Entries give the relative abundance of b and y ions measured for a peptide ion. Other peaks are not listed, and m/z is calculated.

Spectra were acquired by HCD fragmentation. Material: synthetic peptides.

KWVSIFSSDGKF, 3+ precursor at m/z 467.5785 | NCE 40
166.086|1.000 [y1]
294.181|0.464 [y2]
315.182|0.214 [b2]
351.203|0.643 [y3]
414.250|0.286 [b3]
466.230|0.393 [y4]
468.253|0.107 [b8++]
501.282|0.607 [b4]
553.262|0.464 [y5]
554.277|0.107 [b10++]
614.366|0.929 [b5]
640.294|0.643 [y6]
761.434|0.071 [b6]
787.362|0.107 [y7]

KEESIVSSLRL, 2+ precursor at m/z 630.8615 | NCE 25
132.102|0.030 [y1]
258.145|0.160 [b2]
288.203|0.060 [y2]
387.187|0.270 [b3]
401.287|0.060 [y3]
474.219|0.090 [b4]
488.319|0.160 [y4]
565.314|0.410 [b10++]
566.814|0.030 [y10++]
575.351|0.620 [y5]
587.304|0.430 [b5]
674.420|1.000 [y6]
686.372|0.310 [b6]
773.404|0.090 [b7]
787.504|0.230 [y7]
860.436|0.030 [b8]
874.536|0.500 [y8]
973.520|0.030 [b9]
1003.578|0.810 [y9]
1132.621|0.960 [y10]

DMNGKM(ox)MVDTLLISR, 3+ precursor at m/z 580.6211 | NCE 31
175.119|0.180 [y1]
244.663|0.020 [y4++]
247.075|0.140 [b2]
262.151|0.150 [y2]
347.138|0.040 [b6++]
361.118|0.030 [b3]
375.235|0.550 [y3]
412.659|0.020 [b7++]
462.193|0.030 [b8++]
488.319|1.000 [y4]
546.234|0.060 [b5]
570.230|0.110 [b10++]
601.403|0.300 [y5]
661.862|0.030 [y11++]
690.373|0.060 [y12++]
693.269|0.160 [b6]
702.451|0.320 [y6]
747.394|0.170 [y13++]
817.478|0.800 [y7]
824.310|0.220 [b7]
916.546|0.100 [y8]
923.378|0.060 [b8]
1038.405|0.060 [b9]
1047.587|0.060 [y9]
1139.453|0.060 [b10]
1194.622|0.040 [y10]
1252.537|0.020 [b11]

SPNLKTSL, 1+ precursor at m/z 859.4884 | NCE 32
185.092|0.400 [b2]
299.135|0.850 [b3]
320.182|0.050 [y3]
412.219|1.000 [b4]
448.277|0.610 [y4]
540.314|0.380 [b5]
561.361|0.170 [y5]
641.362|0.590 [b6]
675.404|0.070 [y6]
728.394|0.200 [b7]
772.456|0.040 [y7]